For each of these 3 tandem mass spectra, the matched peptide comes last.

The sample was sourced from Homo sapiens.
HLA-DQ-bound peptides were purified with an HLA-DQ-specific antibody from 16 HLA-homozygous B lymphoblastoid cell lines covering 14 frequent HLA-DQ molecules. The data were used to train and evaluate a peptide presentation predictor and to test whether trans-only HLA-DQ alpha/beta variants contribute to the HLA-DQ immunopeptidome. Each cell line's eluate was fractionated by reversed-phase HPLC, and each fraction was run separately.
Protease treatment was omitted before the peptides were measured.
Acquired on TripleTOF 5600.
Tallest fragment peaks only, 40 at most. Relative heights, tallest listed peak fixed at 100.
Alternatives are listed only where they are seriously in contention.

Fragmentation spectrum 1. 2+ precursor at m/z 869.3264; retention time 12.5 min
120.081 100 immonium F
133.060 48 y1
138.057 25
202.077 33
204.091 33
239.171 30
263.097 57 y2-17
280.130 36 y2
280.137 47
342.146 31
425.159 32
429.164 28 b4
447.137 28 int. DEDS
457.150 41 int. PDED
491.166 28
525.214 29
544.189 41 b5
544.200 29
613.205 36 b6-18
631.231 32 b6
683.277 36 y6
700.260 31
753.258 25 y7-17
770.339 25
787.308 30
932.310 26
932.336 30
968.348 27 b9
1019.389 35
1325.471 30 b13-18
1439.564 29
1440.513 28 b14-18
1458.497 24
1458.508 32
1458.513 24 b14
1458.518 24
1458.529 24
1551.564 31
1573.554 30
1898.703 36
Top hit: SPDEDSSSYSSNSDFN, 0.90
Chemical formula: C69H96N18O35
Mass error: +5.6 ppm
Share of listed intensity explained: 46%
Protein match: Sodium-coupled neutral amino acid symporter 2 (SLC38A2, Q96QD8)
Species: Homo sapiens
Observed mass: 1736.638 Da
Residues the ladder does not order: S1-E4, S7-Y9, S11-D14

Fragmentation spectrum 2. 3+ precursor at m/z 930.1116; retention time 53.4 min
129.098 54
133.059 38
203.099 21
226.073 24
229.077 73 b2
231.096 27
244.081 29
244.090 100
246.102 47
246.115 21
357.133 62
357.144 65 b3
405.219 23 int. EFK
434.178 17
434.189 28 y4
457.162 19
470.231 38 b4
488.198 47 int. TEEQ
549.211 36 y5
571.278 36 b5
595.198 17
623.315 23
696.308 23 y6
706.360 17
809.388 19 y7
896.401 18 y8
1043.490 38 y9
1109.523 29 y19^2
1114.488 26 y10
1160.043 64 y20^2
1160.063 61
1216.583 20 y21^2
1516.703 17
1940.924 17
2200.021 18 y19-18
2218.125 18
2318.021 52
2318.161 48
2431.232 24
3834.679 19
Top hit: [+42.0106]-ADQLTEEQIAEFKEAFSLFDKDGD, 0.90
Chemical formula: C123H182N28O46
Mass error: +13.1 ppm
Share of listed intensity explained: 44%
Protein match: Calmodulin-1 (CALM1, P0DP23)
Species: Homo sapiens
Observed mass: 2787.313 Da
Residues the ladder does not order: A1-D2, E6-E14, K21-D24

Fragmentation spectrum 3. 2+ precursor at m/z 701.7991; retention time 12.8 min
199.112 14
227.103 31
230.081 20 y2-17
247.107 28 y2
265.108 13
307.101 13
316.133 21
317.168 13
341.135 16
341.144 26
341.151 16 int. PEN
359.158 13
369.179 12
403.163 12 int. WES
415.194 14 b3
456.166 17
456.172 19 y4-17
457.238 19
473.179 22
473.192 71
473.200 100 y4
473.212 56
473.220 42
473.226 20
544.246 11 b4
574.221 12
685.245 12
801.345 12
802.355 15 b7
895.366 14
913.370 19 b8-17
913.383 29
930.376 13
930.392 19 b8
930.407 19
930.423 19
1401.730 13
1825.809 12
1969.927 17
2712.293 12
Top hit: VEWESNGQPENN, 0.90
Chemical formula: C58H83N17O24
Mass error: +2.8 ppm
Share of listed intensity explained: 31%
Observed mass: 1401.584 Da
Residues the ladder does not order: V1-W3, S5-G7, P9-E10